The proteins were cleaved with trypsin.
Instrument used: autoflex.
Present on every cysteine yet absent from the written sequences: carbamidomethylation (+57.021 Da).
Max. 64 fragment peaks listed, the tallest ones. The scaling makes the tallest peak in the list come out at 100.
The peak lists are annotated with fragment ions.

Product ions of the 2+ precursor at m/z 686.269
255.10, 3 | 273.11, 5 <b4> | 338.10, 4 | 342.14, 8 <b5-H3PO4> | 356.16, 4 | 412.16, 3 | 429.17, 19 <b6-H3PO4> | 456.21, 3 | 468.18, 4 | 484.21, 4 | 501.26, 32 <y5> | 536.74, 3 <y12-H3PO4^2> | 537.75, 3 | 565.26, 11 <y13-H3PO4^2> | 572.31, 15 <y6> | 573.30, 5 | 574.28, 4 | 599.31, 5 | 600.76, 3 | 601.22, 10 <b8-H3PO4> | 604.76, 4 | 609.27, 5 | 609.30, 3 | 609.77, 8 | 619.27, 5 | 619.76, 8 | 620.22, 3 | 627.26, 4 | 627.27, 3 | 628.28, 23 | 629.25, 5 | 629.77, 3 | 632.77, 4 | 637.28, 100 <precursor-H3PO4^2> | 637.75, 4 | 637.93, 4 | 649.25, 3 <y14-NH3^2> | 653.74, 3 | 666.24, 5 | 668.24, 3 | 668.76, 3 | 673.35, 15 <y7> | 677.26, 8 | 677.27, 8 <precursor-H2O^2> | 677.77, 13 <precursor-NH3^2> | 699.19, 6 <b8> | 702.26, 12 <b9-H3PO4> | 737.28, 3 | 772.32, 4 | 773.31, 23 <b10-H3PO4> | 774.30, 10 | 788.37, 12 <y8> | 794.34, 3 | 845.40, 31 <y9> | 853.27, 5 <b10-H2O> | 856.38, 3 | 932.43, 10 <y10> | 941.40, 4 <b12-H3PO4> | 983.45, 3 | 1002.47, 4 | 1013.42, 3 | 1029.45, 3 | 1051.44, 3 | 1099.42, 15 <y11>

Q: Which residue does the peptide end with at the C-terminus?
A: K = lysine.

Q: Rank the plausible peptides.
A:
1. GSGAS[+79.9663]SGDTAPAADK, 0.98

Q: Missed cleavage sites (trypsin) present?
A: No missed sites.

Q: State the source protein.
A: Alpha-1,2-mannosyltransferase ALG9 (ALG9, Q9H6U8), residues 12 to 26.

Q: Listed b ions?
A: b4 and b8.

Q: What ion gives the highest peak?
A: The peak at m/z 637.28 is the ion precursor-H3PO4^2, which here means the whole peptide after loss of phosphoric acid.